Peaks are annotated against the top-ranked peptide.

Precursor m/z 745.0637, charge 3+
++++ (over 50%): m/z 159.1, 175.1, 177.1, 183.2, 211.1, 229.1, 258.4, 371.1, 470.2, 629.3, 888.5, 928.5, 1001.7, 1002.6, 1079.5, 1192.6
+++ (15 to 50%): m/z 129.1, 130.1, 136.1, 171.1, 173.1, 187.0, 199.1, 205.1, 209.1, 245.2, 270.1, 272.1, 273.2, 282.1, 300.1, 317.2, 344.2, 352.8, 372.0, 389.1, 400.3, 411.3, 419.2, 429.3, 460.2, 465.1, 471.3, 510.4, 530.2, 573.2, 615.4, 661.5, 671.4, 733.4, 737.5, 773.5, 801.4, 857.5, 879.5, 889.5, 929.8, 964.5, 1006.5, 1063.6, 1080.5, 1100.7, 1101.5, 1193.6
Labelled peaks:
m/z 175.1: y1 +R
m/z 272.1: y2 +P
m/z 400.3: y3 +Q
m/z 615.4: y5 +SQ
m/z 801.4: y6 +W
m/z 1079.5: y8 +DY
m/z 1192.6: y9 +L
m/z 209.1: b2 +HA
m/z 419.2: b4 +PL
m/z 629.3: b6 +PL
m/z 857.5: b8 +ID
m/z 429.3: b8++
m/z 928.5: b9 +A
m/z 465.1: b9++
m/z 964.5: y7 or y16++
m/z 136.1: immonium Y
m/z 159.1: immonium W
m/z 1080.5: y8 iso1
m/z 1193.6: y9 iso1
Peptide candidates: {"HAPLPLIDAILDYWSQQPR": "99%"}
PTMs: none
Formula: C104H157N27O28
Calculated mass: 2232.1691 Da
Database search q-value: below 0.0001
From protein: NAD dependent epimerase/dehydratase family protein (MSMEG_4034, A0QZI2)
Residues: 227-245
Neutral mass: 2232.169 Da

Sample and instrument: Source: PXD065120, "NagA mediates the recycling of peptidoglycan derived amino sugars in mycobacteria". The specimen is from Mycolicibacterium smegmatis. Experimental condition: material: whole cells; medium: Middlebrook 7H9; time: mid-exponential phase (OD600 0.8); genotype: wild type. Digestion enzyme: trypsin. Instrument used: Orbitrap Fusion. MS2 resolution: low (0.5 m/z tolerance).